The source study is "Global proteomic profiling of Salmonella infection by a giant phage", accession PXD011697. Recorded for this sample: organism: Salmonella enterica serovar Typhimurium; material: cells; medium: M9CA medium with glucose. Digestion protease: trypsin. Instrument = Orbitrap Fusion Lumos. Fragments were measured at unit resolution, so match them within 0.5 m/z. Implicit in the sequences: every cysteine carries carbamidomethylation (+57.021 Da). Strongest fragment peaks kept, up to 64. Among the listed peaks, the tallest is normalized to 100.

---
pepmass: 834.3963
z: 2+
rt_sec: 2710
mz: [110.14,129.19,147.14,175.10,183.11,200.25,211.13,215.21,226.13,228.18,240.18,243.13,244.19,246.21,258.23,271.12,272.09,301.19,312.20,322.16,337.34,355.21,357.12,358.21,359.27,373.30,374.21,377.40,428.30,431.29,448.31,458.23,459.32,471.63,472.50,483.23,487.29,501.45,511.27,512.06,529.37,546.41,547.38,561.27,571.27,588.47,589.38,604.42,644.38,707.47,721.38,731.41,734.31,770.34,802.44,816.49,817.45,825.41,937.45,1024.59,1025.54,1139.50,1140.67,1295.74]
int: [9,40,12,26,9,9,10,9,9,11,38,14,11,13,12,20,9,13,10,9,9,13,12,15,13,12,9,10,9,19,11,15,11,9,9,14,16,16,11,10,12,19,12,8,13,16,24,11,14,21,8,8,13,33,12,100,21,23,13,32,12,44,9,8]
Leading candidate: EKDGVN[Deamidated]STESGLQFR [high, 99%]
Chemical formula: C69H110N20O28 | Calculated mass: 1666.7798 Da | Precursor error: -1.1 ppm | Intensity explained: 36% | Backbone bonds with an ion: 9 of 14 | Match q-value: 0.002 | Measured neutral mass: 1666.778 Da
Fragment matches:
1139.50: y10
240.18: b2-18
770.34: y14^2
1024.59: y9
175.10: y1
825.41: parent-18^2
707.47: y6
546.41: y4-17
644.38: b6
937.45: y8
355.21: b3-18
373.30: b3
258.23: b2
1025.54: y9 isotope
529.37: b5
511.27: b5-18
1140.67: y10 isotope
322.16: y2
1295.74: y12
731.41: b7